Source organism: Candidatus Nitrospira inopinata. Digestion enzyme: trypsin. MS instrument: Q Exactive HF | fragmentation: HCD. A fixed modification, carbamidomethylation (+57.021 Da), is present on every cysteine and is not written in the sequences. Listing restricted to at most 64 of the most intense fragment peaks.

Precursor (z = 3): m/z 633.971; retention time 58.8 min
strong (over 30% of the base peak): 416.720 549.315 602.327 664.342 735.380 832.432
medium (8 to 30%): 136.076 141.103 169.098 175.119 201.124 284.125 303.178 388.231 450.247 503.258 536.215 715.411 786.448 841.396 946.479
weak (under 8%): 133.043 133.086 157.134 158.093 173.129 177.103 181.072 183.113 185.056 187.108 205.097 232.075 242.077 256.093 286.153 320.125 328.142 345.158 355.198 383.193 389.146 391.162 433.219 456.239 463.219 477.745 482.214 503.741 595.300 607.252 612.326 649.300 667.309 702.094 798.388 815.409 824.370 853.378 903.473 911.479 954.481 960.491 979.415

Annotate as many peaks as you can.
175.119  y1 +R
303.178  y3 +GA
450.247  y4 +F
549.315  y5 +V
664.342  y6 +D
735.380  y7 +A
832.432  y8 +P
416.720  y8++
903.473  y9 +A
960.491  y10 +G
201.124  b2 +LS
463.219  b4 +FD
667.309  b6 +GF
853.378  b8 +AD
158.093  y1-NH3
286.153  y3-NH3
433.219  y4-NH3
815.409  y8-NH3
183.113  b2-H2O
649.300  b6-H2O
979.415  b10-H2O
173.129  a2
141.103  internal AP-CO
169.098  internal AP
177.103  internal GF-CO
205.097  internal GF
284.125  internal PAD
320.125  internal FDG
383.193  internal PADV
391.162  internal DGFA

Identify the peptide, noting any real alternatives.
LSFDGFADSGAPADVFGAR
Probability: 99%